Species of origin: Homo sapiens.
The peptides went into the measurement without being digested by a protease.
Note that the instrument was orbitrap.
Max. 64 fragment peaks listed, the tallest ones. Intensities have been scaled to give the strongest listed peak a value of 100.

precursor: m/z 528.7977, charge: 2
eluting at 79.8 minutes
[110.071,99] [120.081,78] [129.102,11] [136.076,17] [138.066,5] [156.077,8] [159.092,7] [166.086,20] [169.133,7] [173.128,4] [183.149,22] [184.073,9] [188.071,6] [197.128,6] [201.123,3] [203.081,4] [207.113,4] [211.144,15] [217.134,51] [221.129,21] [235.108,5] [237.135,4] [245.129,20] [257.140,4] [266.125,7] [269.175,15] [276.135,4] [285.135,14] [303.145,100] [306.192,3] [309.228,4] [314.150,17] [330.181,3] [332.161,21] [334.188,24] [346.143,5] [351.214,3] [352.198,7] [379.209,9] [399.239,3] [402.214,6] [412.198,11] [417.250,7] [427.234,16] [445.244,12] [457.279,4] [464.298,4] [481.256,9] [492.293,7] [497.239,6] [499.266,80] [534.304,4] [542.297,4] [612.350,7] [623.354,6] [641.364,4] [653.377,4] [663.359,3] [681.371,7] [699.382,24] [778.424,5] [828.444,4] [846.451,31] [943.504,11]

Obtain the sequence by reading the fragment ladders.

Precursor: m/z 528.7977; charge: 2+; neutral mass: 1055.581 Da.

Reading the y ions from the C-terminus, with water plus a proton (19.018) as the start:
y1 166.086: +147.068 = F
y2 303.145: +137.059 = H
y3 402.214: +99.069 = V
y4 499.266: +97.052 = P
y5 612.350: +113.084 = L/I
y6 699.382: +87.032 = S
y7 846.451: +147.069 = F
y8 943.504: +97.053 = P
Delta (MH+ - last y): 113.08 = L/I

In the b series, reading runs from the N-terminus and begins at a proton (1.007):
b2 211.144: +210.137 = a mass that would fit L/I + P
b4 445.244: +234.100 = a mass that would fit A + Y, or F + S, or H + P

The spectrum matches LPFSIPVHF, whose calculated mass is 1055.580 Da. Caveat: nothing in these steps tells L from I.

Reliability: 99%
Assignments: H immonium 110.071, F immonium 120.081, y1 166.086, internal PV-CO 169.133, internal SI-CO 173.128, a2 183.149, internal PV 197.128, internal SI 201.123, internal FS-CO 207.113, b2 211.144, internal PF-CO 217.134, internal FS 235.108, internal VH 237.135, internal PF 245.129, y2-H2O 285.135, y2 303.145, internal PFS-H2O 314.150, internal PFS 332.161, internal PVH 334.188, y3 402.214, a4 417.250, b4-H2O 427.234, b4 445.244, y4-H2O 481.256, y4 499.266, internal PFSIP 542.297, y5 612.350, internal PFSIPV 641.364, y6-H2O 681.371, y6 699.382, y7-H2O 828.444, y7 846.451, y8 943.504